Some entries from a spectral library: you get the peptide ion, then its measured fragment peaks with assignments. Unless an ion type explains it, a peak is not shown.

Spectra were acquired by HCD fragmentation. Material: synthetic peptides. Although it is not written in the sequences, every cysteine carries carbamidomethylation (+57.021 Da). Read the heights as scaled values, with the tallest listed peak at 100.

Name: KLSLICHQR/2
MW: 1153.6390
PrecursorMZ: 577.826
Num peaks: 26
175.119 12 y(1)
201.123 3 int. LS
224.175 4 b(2)-H2O
225.159 5 b(2)-NH3
242.186 17 b(2)
303.177 11 y(2)
314.208 3 int. LSL
329.219 5 b(3)
413.721 2 y(6)^2+
414.306 4 a(4)
440.236 12 y(3)
442.302 9 b(4)
457.237 44 y(7)^2+
513.780 54 y(8)^2+
527.391 7 a(5)
555.385 16 b(5)
568.825 41 prec-H2O^2+
569.316 93 prec-NH3^2+
600.266 42 y(4)
713.351 34 y(5)
826.435 19 y(6)
852.473 5 b(7)
895.456 3 y(7)-H2O
913.467 100 y(7)
980.529 8 b(8)
1026.552 33 y(8)
Confidence in the match: 99%